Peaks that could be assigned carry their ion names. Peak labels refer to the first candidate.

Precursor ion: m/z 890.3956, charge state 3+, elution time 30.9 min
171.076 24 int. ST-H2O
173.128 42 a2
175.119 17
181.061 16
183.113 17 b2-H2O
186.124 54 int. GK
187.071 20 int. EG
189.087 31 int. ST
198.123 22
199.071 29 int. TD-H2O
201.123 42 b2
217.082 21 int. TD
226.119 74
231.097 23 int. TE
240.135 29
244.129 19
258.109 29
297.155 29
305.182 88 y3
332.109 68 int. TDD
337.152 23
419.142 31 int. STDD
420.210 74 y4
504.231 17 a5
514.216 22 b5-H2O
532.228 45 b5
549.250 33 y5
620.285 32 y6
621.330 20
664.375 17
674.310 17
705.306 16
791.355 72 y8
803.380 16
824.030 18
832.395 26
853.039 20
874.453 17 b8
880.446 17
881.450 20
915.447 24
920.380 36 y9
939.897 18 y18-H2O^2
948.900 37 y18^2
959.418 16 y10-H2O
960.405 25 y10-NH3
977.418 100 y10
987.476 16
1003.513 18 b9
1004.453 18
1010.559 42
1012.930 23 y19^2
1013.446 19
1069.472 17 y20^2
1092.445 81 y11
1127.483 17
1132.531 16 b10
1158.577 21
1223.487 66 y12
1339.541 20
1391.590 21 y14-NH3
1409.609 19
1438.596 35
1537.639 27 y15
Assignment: LSTDDLKTEEEGKMDGEGNAEDGTK
Assignment confidence: 99%
Error: -0.3 ppm
Intensity explained: 66%
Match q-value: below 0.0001
Species: Mus musculus
Measured neutral mass: 2668.165 Da
Stretches of unproven order: L1-S2, T3-D5, E11-K13, G18-N19, G23-K25

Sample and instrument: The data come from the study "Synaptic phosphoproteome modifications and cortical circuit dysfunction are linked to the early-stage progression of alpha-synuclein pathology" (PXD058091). The sample is from Mus musculus. Protein cleavage by trypsin. Fragmentation was carried out by HCD, with Orbitrap Fusion Lumos as the instrument.